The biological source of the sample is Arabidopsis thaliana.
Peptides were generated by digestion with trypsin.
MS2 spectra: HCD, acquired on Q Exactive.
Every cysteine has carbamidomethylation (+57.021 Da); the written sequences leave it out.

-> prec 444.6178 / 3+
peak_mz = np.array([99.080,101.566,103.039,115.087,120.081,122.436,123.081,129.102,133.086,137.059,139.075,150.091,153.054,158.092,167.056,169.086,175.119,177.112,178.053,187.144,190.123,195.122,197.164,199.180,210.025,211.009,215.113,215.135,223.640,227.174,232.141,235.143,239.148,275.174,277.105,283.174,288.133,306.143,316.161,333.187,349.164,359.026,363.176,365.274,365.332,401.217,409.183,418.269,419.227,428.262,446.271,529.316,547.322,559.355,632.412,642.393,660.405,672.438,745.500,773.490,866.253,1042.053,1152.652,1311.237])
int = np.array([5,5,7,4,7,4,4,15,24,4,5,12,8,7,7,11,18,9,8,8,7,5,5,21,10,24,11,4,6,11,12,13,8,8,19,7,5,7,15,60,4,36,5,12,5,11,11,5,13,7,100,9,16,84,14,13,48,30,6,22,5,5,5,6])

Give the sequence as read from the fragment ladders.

The precursor ion (m/z 444.6178, charge 3+) has a neutral mass of 1330.832 Da.

y-ion series, C-terminus onward, starting at 19.018 (water plus a proton):
y1 175.119: +156.101 = R
y2 232.141: +57.022 = G
y3 333.187: +101.046 = T
y5 559.355: +226.168 = tentatively L/I + L/I
y6 672.438: +113.083 = L/I
End of the y ladder to MH+: 659.40 = a gap, left open

Start at 1.007 (a proton) and follow the b series from the N-terminus:
b? 446.271: +445.264 = a gap, left open
b? 547.322: +101.051 = T
b? 660.405: +113.083 = L/I
b? 773.490: +113.085 = L/I

So far the sequence reads (445.264 Da)TLL(226.168 Da)TGR, with masses in place of the unread parts. Mass does not tell L from I, so L stands for either.

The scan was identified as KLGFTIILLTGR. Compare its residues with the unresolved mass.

Gap 445.264 -> KLGF (445.269)
Gap 226.168 -> LL (226.168)
Its calculated mass is 1330.834 Da, and the precursor gives 1330.832.

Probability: 99%
Fragment ions: y1 (175.119); y2 (232.141); y3 (333.187); y5 (559.355); y6 (672.438); b4 (446.271); b4 2+ (223.640); b5 (547.322); b6 (660.405); b7 (773.490); y1-NH3 (158.092); y2-NH3 (215.113); y3-NH3 (316.161); b4-H2O (428.262); b5-H2O (529.316); b6-H2O (642.393); a6 (632.412); a7 (745.500); internal II-CO (199.180); internal II (227.174); internal GFT-H2O (288.133); internal GFT (306.143); internal LGFT (419.227); imm F (120.081)